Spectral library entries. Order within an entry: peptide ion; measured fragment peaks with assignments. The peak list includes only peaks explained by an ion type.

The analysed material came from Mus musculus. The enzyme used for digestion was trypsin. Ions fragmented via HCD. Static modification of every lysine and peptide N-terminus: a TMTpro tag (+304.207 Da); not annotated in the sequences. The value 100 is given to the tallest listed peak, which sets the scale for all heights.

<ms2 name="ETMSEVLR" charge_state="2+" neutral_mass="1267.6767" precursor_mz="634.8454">
<MZ>112.087 158.092 175.119 271.176 288.203 387.271 434.258 535.306 603.347 625.841 666.347 734.387 735.367 753.378 835.434 854.426 864.411 882.421 981.490</MZ>
<int>9 14 100 21 8 33 17 12 8 13 18 10 10 15 47 11 9 86 42</int>
<ann>"imm. R-NH3" "y1-NH3" "y1" "y2-NH3" "y2" "y3" "b1" "b2" "y5" "prec-H2O^2" "b3" "y6" "b4-H2O" "b4" "y7" "a5" "b5-H2O" "b5" "b6"</ann>
</ms2>
Match probability: 0.99